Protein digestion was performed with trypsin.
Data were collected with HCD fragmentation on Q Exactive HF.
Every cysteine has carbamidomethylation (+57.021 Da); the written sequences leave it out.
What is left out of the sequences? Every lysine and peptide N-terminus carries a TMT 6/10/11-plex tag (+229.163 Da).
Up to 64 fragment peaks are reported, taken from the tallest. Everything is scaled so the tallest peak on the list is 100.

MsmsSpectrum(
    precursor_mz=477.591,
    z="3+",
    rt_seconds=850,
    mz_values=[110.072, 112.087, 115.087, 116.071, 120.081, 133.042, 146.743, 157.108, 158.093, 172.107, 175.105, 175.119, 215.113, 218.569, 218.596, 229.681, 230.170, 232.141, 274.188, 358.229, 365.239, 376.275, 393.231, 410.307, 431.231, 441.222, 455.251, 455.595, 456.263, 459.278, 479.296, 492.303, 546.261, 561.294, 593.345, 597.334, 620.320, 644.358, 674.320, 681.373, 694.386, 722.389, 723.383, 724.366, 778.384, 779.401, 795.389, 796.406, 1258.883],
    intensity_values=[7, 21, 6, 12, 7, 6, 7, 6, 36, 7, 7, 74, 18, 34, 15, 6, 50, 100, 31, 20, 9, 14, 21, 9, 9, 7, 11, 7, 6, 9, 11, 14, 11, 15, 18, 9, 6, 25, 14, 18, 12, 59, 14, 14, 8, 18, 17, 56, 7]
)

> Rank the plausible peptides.
GTAQGLQDAQGR (0.98)

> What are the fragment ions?
y1 = 175.12 | y2 = 232.14 | y4 = 431.23 | y5 = 546.26 | y6 = 674.32 | b3 = 459.28 | b5 = 644.36 | y1-H2O = 157.11 | y1-NH3 = 158.09 | y2-NH3 = 215.11 | immonium R-NH3 = 112.09 | tag ion = 230.17

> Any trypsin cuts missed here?
Zero.

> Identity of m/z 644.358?
Identity of m/z 644.358: b5 - the first 5 residues (GTAQG), charge 1+.

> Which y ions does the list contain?
y1, y2, y4, y5 and y6.